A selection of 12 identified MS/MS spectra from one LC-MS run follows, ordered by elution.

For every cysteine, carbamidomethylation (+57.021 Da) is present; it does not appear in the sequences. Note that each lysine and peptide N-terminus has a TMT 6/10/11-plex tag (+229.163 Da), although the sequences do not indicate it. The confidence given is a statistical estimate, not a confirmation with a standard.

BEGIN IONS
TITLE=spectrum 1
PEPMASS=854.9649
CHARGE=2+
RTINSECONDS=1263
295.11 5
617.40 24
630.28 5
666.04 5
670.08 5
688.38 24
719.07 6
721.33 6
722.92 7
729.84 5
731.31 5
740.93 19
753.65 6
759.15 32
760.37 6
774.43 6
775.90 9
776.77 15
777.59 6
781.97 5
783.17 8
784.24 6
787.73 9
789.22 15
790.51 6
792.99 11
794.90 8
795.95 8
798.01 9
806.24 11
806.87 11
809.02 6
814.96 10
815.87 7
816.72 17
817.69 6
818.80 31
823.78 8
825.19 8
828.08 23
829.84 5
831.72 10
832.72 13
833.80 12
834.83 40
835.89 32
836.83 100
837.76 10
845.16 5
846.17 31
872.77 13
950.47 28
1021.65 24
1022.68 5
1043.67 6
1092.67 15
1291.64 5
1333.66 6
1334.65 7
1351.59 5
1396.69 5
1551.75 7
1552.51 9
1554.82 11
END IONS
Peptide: TSAQAASSQSANK
Posterior probability: 0.99
Could also be: none close
Precursor error: -0.3 ppm
Intensity explained: 25%
Observed mass: 1707.915 Da
What each peak is: b4 (617.40) | y4-H2O (630.28) | b5 (688.38) | b6 (759.15) | precursor-H2O(2+) (846.17) | y7 (950.47) | y8 (1021.65) | y8 M+1 (1022.68) | b9-H2O (1043.67) | y9 (1092.67) | y11 (1291.64) | b12 (1333.66)

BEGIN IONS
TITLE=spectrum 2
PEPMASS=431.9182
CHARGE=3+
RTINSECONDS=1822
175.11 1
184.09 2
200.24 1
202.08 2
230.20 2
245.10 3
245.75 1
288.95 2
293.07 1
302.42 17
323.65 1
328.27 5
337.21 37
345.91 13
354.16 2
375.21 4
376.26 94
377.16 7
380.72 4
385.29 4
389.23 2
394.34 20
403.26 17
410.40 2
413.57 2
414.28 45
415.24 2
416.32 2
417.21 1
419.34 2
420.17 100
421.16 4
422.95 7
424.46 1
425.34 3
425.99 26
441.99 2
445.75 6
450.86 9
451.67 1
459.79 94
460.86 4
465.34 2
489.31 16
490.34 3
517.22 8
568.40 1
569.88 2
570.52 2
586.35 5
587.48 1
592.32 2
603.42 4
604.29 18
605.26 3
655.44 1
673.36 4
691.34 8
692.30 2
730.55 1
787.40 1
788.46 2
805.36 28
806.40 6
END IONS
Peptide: SEASSNLK
Posterior probability: 0.99
Could also be: none close
Precursor error: -1.1 ppm
Intensity explained: 58%
Observed mass: 1292.733 Da
What each peak is: y3(2+) or b4(2+) (302.42) | y4(2+) (345.91) | y1 (376.26) | y1 M+1 (377.16) | y5(2+) (389.23) | b6-H2O(2+) (394.34) | b6(2+) (403.26) | precursor-H2O(3+) (425.99) | b7-H2O(2+) (450.86) | b7(2+) (459.79) | y2 or a3 (489.31) | b3 (517.22) | y3 (603.42) | b4 (604.29) | b4 M+1 (605.26) | b5 (691.34) | b5 M+1 (692.30) | b6 (805.36) | b6 M+1 (806.40)

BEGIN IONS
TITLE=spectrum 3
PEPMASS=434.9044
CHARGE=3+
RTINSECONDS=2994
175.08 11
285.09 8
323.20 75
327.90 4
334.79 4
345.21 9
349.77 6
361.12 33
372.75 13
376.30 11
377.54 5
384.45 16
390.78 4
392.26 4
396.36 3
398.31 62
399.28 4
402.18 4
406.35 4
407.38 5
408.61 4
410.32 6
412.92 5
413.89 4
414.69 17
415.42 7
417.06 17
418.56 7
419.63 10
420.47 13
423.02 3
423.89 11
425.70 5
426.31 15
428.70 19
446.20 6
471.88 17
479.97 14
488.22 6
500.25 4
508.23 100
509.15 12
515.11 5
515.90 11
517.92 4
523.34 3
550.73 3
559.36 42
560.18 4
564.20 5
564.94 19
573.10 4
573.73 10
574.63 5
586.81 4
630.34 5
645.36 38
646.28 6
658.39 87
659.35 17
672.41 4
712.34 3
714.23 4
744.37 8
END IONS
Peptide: DTIVHFGER
Posterior probability: 0.99
Could also be: none close
Precursor error: -1.3 ppm
Intensity explained: 66%
Observed mass: 1301.691 Da
What each peak is: y1 (175.08) | y5(2+) (323.20) | b1 (345.21) | y3 (361.12) | y6(2+) (372.75) | b5(2+) (398.31) | b2 (446.20) | b6(2+) (471.88) | y8(2+) (479.97) | b7(2+) (500.25) | y4 (508.23) | y4 M+1 (509.15) | b3 (559.36) | b3 M+1 (560.18) | b8(2+) (564.94) | y5 (645.36) | y5 M+1 (646.28) | b4 (658.39) | b4 M+1 (659.35) | y6 (744.37)

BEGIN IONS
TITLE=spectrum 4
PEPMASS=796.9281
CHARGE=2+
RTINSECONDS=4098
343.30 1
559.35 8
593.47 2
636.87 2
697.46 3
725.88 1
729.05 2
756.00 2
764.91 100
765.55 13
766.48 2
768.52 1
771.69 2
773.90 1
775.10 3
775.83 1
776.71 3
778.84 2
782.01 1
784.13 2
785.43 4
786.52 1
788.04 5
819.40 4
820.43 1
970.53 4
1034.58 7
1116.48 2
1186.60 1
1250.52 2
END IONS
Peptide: ITDGTM[+15.9949]LQAIER
Posterior probability: 0.90
Could also be: none close
Precursor error: -1.6 ppm
Intensity explained: 11%
Observed mass: 1591.842 Da
What each peak is: b3 (559.35) | precursor-H2O(2+) (788.04) | y9 (1034.58)

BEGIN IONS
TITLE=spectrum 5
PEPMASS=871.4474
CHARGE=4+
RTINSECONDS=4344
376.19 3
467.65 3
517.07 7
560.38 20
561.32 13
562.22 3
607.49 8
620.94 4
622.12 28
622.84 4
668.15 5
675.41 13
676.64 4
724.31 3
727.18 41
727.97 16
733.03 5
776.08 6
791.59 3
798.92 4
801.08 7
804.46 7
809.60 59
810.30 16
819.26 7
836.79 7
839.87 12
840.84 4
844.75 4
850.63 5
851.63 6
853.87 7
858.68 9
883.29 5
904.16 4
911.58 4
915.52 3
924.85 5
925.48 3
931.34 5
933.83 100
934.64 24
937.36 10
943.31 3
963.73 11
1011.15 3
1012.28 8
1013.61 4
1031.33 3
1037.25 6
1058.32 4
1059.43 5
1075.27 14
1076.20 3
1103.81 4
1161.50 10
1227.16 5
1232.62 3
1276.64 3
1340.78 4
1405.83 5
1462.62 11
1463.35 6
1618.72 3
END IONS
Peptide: EQSTKPIPLPQSTPGEGDNDEEDPSK
Posterior probability: 0.99
Could also be: none close
Precursor error: -1.8 ppm
Intensity explained: 52%
Observed mass: 3481.760 Da
What each peak is: y1 (376.19) | y3 (560.38) | b7(2+) (622.12) | y4 or b4 (675.41) | b9(2+) (727.18) | y5 (804.46) | y13(2+) (809.60) | b11(2+) (839.87) | y6-H2O (915.52) | b13(2+) (933.83) | b16(2+) (1075.27) | b17(2+) (1103.81) | b18(2+) (1161.50) | b23(2+) (1462.62)

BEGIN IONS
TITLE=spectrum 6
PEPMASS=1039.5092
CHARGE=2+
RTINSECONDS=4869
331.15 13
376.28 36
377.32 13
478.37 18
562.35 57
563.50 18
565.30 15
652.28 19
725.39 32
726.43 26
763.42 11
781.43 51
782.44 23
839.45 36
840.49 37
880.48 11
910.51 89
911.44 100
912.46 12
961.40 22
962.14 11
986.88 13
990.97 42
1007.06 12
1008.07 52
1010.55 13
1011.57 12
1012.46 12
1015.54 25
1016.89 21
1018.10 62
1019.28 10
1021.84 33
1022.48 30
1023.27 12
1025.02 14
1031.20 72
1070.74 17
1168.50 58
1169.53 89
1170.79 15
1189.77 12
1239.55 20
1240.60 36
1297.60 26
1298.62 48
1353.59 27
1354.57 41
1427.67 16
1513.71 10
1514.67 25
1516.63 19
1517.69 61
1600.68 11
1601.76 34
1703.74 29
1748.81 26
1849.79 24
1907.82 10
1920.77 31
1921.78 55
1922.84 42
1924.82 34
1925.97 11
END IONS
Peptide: TFSSEEEEANYWK
Posterior probability: 0.99
Could also be: none close
Precursor error: -0.4 ppm
Intensity explained: 33%
Observed mass: 2077.004 Da
What each peak is: b1 (331.15) | y1 (376.28) | y1 M+1 (377.32) | b2 (478.37) | y2 (562.35) | y2 M+1 (563.50) | b3 (565.30) | b4 (652.28) | y3 (725.39) | b5-H2O (763.42) | b5 (781.43) | b5 M+1 (782.44) | y4 (839.45) | y5 (910.51) | y6-NH3 (1022.48) | y7 or b8 (1168.50) | b9 (1239.55) | y8 (1297.60) | b10 (1353.59) | y10 (1513.71) | b11 (1516.63) | y11 (1600.68)

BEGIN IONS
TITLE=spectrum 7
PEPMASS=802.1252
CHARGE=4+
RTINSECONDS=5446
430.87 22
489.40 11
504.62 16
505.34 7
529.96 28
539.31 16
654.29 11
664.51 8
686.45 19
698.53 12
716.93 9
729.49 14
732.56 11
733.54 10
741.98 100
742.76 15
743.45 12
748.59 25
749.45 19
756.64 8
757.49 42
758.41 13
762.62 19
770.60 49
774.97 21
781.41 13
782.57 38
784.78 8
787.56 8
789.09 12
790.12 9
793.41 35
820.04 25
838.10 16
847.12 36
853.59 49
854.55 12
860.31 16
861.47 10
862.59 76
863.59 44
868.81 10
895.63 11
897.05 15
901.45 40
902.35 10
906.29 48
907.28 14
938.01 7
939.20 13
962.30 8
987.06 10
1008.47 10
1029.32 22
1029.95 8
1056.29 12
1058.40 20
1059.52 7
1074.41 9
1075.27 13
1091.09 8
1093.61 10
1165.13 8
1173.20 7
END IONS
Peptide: YSLADQTSGDQSPLPPCTPTPPCAEMR
Posterior probability: 0.90
Could also be: none close
Precursor error: -0.4 ppm
Intensity explained: 38%
Observed mass: 3204.472 Da
What each peak is: y7(2+) (430.87) | y9(2+) (529.96) | b4 (664.51) | b12(2+) (741.98) | y13(2+) (757.49) | b14-H2O(2+) (838.10) | b14(2+) (847.12) | y7 (860.31) | y7 M+1 (861.47) | y15(2+) (862.59) | b15(2+) (895.63) | y16(2+) (906.29) | b7 (1008.47) | y19(2+) (1056.29) | y9 (1058.40) | y9 M+1 (1059.52) | b18(2+) (1074.41)

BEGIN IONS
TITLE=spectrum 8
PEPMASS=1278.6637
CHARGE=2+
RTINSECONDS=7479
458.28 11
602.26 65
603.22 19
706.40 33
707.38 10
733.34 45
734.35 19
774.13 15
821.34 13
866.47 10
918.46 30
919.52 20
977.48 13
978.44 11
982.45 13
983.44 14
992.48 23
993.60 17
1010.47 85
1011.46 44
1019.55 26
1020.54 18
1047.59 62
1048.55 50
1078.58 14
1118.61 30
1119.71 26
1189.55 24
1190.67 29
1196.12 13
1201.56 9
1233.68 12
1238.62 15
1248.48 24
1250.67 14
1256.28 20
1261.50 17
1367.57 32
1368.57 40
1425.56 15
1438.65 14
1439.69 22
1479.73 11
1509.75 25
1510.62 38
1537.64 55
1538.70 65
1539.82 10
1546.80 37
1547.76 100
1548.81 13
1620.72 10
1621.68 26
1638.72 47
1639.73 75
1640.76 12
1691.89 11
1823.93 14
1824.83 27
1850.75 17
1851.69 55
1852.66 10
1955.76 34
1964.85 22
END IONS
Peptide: LDTFCGSPPYAAPELFQGK
Posterior probability: 0.85
Could also be: none close
Precursor error: -0.3 ppm
Intensity explained: 33%
Observed mass: 2555.313 Da
What each peak is: b2 (458.28) | b4 (706.40) | b4 M+1 (707.38) | y12(2+) (774.13) | y5 (821.34) | b5 (866.47) | a7 (982.45) | b7-H2O (992.48) | b7-H2O M+1 (993.60) | b7 (1010.47) | b7 M+1 (1011.46) | y7 (1047.59) | y7 M+1 (1048.55) | y8 (1118.61) | y8 M+1 (1119.71) | y9 (1189.55) | b10 (1367.57) | b11 (1438.65) | b12 (1509.75) | y12 (1546.80)

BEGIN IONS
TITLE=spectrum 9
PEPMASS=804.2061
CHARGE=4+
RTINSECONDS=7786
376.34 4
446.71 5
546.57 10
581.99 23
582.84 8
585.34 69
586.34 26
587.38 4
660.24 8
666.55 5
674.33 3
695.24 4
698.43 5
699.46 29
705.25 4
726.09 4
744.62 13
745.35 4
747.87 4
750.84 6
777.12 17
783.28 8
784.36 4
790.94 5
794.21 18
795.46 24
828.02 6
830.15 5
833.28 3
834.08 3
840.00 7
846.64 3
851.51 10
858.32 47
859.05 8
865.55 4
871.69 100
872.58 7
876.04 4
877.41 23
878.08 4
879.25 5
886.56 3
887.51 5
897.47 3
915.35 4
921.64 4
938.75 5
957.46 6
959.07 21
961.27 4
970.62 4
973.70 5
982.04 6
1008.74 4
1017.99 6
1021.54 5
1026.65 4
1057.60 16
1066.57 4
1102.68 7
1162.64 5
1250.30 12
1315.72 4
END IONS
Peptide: VLHALQEAAPEVVQPTTVQSSTIPSLLR
Posterior probability: 0.90
Could also be: none close
Precursor error: -0.6 ppm
Intensity explained: 35%
Observed mass: 3212.795 Da
What each peak is: b8(2+) (546.57) | b9(2+) (581.99) | y5 (585.34) | y5 M+1 (586.34) | y6 (698.43) | b12(2+) (744.62) | b13(2+) (794.21) | b14(2+) (858.32) | y8 (886.56) | y9 (973.70) | y19(2+) (1026.65) | b18(2+) (1057.60) | b9 (1162.64)

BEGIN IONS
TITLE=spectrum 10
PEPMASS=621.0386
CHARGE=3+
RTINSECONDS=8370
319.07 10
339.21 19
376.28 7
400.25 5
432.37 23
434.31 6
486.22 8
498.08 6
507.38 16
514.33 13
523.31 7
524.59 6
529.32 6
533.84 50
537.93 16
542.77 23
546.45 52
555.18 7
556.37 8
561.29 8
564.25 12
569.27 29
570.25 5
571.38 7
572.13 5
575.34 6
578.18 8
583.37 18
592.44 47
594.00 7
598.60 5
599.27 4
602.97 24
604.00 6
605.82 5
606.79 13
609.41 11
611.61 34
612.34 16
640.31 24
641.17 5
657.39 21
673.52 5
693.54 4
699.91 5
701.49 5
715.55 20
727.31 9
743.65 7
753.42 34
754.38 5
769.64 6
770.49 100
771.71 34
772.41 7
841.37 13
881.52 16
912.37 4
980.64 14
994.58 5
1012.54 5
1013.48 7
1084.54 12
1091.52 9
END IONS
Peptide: WLAGLPLQLAHLGSR
Posterior probability: 0.99
Could also be: none close
Precursor error: +0.2 ppm
Intensity explained: 47%
Observed mass: 1860.094 Da
What each peak is: y3 (319.07) | y4 or y8-H2O(2+) (432.37) | b2 (529.32) | y10(2+) (546.45) | y5 (569.27) | y5 M+1 (570.25) | y11(2+) (602.97) | b9(2+) (611.61) | y6 (640.31) | y6 M+1 (641.17) | b4 (657.39) | b11(2+) (715.55) | y7 (753.42) | y7 M+1 (754.38) | b5 (770.49) | y8 (881.52) | b7 (980.64) | y9 (994.58) | y10 (1091.52)

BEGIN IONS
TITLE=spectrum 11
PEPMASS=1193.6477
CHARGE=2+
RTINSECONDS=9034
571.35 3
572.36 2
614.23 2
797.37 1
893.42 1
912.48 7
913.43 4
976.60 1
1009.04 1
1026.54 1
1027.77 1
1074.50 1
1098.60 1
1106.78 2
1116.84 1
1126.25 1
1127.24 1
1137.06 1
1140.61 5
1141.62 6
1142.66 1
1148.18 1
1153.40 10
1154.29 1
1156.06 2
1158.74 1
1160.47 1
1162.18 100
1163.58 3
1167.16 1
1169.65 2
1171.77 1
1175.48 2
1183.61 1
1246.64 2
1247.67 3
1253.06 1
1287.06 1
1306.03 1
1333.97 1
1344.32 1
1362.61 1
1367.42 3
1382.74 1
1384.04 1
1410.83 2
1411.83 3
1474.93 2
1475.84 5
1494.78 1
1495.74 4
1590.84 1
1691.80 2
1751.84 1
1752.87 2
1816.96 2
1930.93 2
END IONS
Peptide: NLNPEDIDQLITISGM[+15.9949]VIR
Posterior probability: 0.90
Could also be: none close
Precursor error: +1.3 ppm
Intensity explained: 10%
Observed mass: 2385.281 Da
What each peak is: b3 (571.35) | b6 (912.48) | b6 M+1 (913.43) | b8 (1140.61) | y11 (1246.64)

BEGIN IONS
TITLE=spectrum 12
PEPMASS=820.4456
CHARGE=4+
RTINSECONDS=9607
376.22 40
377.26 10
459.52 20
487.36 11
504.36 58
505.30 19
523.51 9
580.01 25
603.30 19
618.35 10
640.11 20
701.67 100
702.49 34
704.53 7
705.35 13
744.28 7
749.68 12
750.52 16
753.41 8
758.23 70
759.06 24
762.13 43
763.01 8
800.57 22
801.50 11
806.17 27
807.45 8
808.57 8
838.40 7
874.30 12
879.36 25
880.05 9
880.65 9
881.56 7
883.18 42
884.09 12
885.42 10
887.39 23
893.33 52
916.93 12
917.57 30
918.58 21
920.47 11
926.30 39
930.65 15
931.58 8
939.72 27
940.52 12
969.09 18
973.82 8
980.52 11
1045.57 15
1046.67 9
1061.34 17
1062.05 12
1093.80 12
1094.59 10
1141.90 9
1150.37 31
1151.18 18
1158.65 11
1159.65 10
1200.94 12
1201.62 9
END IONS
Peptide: FAGLSLVQLNELLEDEGQLTEM[+15.9949]VQK
Posterior probability: 0.99
Could also be: none close
Precursor error: +0.4 ppm
Intensity explained: 45%
Observed mass: 3277.753 Da
What each peak is: y1 (376.22) | b3-H2O or y2-NH3 (487.36) | y2 (504.36) | y3 (603.30) | b4 (618.35) | y10(2+) (704.53) | b5 (705.35) | y4 (750.52) | b12(2+) (758.23) | y11(2+) (762.13) | y5 (879.36) | y13(2+) (883.18) | b7 (917.57) | b7 M+1 (918.58) | y14(2+) (939.72) | y6 (980.52) | b8 (1045.57) | b8 M+1 (1046.67) | y16(2+) (1061.34) | b18(2+) (1093.80) | b19(2+) (1150.37) | b9 (1158.65) | b9 M+1 (1159.65) | b20(2+) (1200.94)

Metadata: Derived from Homo sapiens. The sample: fraction: 18. The digestion used trypsin. Acquisition: CID on Orbitrap Fusion Lumos. Low-resolution MS/MS; allow 0.5 m/z on fragment masses.